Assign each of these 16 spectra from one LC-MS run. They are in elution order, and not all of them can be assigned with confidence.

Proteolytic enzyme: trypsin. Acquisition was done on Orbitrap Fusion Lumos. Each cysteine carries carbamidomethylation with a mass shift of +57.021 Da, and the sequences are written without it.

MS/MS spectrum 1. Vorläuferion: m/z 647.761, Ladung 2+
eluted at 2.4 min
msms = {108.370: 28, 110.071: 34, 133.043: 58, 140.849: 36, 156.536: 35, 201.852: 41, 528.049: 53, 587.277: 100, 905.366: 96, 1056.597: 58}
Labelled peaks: C(cam) immonium 133.043, y_5 587.277, y_8 905.366
Best candidate: GATCSACPNNDK
Estimated confidence: low, 60%
Lower-ranked matches: none found

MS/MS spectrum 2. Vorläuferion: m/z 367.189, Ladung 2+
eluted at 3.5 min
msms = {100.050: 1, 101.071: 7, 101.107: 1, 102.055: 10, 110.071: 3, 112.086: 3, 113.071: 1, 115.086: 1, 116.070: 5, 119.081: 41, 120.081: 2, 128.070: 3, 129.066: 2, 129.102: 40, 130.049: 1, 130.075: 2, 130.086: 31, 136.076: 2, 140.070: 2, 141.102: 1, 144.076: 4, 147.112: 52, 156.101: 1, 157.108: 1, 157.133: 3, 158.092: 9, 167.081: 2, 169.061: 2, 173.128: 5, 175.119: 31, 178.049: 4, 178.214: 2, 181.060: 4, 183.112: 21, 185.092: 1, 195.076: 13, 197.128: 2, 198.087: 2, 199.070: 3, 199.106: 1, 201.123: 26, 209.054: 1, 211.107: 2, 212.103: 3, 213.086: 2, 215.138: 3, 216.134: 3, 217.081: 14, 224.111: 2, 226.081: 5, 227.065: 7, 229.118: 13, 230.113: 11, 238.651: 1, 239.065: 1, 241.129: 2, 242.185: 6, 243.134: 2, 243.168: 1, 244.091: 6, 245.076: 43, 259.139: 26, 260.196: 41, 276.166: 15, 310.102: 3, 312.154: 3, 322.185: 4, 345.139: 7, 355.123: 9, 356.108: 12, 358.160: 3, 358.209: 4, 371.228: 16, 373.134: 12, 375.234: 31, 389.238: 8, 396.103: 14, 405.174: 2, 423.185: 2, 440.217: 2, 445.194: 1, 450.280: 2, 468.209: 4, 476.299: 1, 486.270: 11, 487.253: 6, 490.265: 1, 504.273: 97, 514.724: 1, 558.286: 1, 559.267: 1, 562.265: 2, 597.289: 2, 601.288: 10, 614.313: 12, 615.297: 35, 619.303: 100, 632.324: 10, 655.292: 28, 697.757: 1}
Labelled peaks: Q immonium 101.071, b_2-H2O 212.103, b_2-NH3 213.086, b_2 230.113, b_3 345.139, y_4-H2O 371.228, y_4 389.238, y_6-H2O 614.313, y_6-NH3 615.297, y_6 632.324
Best candidate: TQDSGLL
Estimated confidence: very low, 30%
Lower-ranked matches: none found

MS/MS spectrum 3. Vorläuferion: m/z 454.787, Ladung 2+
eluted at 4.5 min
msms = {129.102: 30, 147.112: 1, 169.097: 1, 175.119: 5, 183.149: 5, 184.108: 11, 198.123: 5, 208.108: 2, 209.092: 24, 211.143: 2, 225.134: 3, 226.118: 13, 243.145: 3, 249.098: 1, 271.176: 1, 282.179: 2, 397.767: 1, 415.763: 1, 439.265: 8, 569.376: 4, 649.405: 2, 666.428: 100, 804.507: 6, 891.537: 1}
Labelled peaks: internal-PA 169.097, y_1 175.119, internal-PI-CO 183.149, internal-PI 211.143, b_2-H2O 225.134, b_2-NH3 226.118, b_2 243.145, y_2-NH3 271.176, internal-IPA 282.179, y_7 2+ 397.767, y_4-NH3 439.265, y_5 569.376, y_6-NH3 649.405, y_6 666.428
Best candidate: NKPIPALR
Estimated confidence: fairly high, 85%
Lower-ranked matches: none found

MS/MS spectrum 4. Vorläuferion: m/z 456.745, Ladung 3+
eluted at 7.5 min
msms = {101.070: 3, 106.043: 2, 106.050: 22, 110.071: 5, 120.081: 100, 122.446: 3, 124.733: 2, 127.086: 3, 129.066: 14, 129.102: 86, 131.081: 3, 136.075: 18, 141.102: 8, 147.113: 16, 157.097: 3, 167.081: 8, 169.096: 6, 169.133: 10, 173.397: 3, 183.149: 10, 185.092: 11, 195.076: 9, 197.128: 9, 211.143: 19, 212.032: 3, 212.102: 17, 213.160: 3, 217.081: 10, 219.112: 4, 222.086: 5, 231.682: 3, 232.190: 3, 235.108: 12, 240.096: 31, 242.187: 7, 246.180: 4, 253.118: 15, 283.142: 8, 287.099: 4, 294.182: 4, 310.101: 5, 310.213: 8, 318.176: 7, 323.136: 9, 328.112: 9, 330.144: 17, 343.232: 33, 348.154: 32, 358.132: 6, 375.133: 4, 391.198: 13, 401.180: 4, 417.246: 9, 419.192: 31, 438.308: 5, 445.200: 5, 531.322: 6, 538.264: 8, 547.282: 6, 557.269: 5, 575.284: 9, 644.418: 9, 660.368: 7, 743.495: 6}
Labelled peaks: nothing assigned
Best candidate: no reliable match

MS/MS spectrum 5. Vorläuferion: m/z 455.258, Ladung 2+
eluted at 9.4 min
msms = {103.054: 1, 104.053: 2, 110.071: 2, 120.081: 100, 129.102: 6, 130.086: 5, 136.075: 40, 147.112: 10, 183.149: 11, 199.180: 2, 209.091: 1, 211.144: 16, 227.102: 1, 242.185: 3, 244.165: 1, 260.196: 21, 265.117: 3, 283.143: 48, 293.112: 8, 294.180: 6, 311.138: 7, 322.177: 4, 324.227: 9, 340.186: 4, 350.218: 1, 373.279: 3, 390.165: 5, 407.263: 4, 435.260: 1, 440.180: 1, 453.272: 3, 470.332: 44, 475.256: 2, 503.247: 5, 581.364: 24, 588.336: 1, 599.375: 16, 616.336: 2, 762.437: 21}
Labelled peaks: nothing assigned
Best candidate: no peptide assigned

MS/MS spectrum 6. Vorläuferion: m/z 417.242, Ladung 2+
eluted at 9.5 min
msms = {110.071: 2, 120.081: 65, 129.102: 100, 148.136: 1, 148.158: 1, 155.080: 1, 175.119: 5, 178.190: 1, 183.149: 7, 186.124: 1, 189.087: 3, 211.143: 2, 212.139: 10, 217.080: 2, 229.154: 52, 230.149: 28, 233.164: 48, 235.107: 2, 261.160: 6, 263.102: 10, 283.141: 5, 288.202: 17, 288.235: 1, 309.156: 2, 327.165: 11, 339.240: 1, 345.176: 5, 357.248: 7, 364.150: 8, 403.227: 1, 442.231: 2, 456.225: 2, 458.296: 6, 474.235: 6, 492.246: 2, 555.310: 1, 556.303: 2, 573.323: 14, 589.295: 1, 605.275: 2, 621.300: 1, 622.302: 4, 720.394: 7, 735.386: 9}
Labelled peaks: nothing assigned
Best candidate: unknown

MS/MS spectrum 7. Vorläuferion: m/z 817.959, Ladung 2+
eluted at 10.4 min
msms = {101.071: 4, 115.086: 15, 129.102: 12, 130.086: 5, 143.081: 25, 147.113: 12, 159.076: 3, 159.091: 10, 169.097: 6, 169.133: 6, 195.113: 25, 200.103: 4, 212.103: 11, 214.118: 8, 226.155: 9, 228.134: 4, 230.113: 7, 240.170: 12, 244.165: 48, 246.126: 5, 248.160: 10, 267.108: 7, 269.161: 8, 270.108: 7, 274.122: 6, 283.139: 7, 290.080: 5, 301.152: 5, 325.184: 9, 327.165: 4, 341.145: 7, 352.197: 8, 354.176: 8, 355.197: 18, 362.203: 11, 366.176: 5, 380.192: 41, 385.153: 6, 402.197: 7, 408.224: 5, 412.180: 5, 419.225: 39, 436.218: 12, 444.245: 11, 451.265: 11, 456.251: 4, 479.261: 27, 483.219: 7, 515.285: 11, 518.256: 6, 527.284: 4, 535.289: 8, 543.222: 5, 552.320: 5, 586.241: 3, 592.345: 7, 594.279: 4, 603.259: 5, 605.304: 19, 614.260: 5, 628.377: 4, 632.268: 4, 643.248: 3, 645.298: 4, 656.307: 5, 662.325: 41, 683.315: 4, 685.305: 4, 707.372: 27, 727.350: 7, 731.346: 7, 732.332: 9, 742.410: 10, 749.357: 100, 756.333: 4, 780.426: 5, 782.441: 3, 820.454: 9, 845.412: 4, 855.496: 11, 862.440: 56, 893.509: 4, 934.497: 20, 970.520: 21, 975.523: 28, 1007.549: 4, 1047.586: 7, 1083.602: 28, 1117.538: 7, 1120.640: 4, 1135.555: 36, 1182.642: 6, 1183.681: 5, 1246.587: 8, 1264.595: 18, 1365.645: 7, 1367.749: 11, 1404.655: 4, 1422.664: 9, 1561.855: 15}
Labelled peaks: nothing assigned
Best candidate: unknown

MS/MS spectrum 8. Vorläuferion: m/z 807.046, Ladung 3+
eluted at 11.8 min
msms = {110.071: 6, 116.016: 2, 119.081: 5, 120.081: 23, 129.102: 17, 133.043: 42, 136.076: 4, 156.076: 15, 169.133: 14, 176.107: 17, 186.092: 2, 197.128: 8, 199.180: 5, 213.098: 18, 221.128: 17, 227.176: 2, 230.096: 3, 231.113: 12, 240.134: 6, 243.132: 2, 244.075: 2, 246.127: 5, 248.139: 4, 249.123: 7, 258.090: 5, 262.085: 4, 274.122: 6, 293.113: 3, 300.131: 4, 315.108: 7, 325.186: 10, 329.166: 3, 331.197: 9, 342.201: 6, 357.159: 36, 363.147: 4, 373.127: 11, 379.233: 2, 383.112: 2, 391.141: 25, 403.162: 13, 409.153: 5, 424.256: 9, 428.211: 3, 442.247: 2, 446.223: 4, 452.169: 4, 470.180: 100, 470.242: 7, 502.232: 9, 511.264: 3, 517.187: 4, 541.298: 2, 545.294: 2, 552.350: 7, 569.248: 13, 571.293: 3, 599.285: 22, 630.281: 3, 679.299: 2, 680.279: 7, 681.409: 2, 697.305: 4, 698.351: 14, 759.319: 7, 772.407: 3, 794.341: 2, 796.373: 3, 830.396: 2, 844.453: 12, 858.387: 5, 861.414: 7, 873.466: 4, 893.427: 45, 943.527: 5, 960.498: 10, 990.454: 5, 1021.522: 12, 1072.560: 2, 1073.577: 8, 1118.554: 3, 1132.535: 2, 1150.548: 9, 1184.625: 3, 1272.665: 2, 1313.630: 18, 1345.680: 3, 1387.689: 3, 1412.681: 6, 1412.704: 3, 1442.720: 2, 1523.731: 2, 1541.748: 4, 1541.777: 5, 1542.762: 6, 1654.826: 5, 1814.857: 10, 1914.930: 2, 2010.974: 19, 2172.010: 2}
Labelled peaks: nothing assigned
Best candidate: none found

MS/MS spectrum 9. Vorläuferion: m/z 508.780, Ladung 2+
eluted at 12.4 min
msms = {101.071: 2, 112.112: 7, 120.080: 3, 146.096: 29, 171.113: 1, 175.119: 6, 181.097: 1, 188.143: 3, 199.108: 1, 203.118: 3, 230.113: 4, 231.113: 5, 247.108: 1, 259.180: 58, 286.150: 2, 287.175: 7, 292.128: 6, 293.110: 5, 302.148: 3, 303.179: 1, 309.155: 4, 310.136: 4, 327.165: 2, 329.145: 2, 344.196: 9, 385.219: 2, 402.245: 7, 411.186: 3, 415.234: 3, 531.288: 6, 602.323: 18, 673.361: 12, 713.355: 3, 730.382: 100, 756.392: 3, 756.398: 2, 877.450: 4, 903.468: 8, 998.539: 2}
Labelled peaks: a_1 101.071, F immonium 120.080, y_1 175.119, y_3-NH3 385.219, y_3 402.245, y_4 531.288
Best candidate: QPFLELNR
Estimated confidence: low, 55%
Lower-ranked matches: none found

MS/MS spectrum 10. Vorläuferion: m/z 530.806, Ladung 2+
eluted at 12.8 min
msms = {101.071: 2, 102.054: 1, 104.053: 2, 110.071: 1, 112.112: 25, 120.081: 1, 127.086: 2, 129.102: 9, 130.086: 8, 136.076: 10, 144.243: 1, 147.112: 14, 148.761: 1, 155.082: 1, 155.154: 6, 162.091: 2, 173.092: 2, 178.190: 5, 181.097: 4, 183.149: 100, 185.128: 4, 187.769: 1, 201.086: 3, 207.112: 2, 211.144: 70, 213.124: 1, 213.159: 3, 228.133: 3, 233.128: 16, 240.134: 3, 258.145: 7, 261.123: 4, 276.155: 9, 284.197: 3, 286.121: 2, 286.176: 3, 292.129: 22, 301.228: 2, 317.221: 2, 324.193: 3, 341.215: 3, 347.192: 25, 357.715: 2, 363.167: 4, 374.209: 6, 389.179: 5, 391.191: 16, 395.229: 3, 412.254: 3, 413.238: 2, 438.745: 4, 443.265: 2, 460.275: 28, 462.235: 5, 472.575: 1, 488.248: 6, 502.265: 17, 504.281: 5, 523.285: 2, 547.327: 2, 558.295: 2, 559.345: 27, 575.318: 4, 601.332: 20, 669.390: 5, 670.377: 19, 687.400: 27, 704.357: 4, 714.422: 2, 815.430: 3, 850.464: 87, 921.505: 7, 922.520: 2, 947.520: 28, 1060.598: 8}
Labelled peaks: nothing assigned
Best candidate: unassigned

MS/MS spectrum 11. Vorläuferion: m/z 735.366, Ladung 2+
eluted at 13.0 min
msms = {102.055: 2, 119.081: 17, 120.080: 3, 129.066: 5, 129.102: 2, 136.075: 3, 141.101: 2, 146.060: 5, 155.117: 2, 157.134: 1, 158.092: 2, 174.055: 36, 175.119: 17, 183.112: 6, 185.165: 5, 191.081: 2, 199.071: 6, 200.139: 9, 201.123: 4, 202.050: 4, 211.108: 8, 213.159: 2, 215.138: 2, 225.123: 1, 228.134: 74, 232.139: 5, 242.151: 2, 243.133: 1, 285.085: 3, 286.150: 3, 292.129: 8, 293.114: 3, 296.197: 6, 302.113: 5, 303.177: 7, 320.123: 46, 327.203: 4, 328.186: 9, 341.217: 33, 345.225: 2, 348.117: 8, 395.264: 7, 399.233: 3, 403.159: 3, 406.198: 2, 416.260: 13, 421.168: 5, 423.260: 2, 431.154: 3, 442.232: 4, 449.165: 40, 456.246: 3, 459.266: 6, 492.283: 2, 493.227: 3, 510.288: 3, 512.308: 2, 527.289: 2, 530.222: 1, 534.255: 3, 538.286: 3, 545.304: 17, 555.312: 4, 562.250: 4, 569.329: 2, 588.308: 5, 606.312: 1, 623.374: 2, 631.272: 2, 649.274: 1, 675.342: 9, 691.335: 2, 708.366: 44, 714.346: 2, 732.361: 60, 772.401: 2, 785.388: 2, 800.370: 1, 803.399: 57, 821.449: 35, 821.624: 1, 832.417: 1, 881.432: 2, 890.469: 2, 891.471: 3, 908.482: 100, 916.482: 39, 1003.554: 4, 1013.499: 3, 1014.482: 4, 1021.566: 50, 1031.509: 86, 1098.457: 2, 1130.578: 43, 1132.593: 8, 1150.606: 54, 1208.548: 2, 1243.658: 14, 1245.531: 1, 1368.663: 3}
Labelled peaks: nothing assigned
Best candidate: no confident match

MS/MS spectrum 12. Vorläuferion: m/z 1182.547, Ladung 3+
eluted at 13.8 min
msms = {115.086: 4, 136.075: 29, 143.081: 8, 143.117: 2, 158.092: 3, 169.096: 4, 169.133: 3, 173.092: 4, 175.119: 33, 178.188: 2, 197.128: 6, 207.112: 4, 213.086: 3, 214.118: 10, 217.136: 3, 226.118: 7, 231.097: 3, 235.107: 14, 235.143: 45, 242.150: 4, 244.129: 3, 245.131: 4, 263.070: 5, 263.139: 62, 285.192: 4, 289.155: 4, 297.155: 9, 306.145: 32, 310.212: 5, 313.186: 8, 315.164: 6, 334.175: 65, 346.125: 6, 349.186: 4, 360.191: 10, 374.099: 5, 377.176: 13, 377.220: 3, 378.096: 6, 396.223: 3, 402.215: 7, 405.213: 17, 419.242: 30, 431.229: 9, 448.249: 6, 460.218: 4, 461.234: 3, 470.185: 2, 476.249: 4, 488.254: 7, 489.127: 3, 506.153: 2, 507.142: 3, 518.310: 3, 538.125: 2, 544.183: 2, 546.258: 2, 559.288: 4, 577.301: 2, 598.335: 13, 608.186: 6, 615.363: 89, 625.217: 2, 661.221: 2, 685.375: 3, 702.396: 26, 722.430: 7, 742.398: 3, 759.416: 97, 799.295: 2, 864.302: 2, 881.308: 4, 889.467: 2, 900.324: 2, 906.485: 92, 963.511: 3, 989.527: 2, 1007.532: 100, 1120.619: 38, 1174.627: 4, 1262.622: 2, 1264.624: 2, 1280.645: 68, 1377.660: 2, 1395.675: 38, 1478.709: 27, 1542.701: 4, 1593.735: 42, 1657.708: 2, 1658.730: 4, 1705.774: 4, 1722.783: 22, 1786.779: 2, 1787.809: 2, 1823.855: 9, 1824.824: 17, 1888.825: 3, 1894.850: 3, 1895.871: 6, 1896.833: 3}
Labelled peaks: nothing assigned
Best candidate: no reliable match

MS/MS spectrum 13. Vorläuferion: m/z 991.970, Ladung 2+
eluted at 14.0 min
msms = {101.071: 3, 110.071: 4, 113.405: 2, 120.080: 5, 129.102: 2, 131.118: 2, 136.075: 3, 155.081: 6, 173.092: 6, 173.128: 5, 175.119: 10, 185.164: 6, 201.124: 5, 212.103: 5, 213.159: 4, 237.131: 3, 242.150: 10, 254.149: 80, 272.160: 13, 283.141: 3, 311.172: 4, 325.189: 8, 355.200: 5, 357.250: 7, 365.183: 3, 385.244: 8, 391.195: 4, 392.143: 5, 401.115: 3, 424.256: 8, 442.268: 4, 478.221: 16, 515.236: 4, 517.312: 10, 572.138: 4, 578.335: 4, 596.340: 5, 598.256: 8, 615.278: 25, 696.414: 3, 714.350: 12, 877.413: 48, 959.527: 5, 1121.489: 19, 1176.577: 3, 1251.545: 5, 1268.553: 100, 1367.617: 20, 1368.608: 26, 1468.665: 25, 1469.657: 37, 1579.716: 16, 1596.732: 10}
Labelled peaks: nothing assigned
Best candidate: no peptide assigned

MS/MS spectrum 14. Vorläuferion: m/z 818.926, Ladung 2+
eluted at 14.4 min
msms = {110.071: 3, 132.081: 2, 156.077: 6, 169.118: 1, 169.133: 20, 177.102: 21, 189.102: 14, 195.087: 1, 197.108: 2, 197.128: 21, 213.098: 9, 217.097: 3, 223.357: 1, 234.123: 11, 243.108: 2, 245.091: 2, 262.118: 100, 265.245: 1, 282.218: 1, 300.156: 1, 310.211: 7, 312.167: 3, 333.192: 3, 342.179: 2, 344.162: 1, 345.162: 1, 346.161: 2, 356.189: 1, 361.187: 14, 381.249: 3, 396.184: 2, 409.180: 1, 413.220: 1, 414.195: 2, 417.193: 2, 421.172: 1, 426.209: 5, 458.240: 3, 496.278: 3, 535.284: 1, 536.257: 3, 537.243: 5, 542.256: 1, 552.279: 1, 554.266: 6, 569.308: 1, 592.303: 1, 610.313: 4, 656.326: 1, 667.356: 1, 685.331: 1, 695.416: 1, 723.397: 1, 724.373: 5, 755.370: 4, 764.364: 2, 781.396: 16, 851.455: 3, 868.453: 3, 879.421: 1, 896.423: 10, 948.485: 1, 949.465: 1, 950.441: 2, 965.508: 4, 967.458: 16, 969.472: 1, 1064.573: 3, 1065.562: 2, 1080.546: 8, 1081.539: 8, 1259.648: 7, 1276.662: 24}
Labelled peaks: nothing assigned
Best candidate: not identified

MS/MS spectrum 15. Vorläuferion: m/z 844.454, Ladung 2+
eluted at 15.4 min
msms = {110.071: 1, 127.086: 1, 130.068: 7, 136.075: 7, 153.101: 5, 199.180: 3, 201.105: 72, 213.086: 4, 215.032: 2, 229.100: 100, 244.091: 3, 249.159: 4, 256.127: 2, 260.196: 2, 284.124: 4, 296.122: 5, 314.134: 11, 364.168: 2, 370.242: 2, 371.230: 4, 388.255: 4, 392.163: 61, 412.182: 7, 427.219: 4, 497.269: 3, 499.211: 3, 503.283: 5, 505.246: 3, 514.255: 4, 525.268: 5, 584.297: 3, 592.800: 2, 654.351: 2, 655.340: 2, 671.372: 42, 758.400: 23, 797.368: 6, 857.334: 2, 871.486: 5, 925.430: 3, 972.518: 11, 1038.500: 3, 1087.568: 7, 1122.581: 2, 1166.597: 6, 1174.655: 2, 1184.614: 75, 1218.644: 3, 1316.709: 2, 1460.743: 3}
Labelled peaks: nothing assigned
Best candidate: unassigned

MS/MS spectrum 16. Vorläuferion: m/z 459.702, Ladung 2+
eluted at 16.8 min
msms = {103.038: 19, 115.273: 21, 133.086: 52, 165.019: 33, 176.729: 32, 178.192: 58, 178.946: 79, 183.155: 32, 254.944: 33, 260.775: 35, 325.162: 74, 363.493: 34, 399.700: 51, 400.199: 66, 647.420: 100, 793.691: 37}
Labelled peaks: nothing assigned
Best candidate: unassigned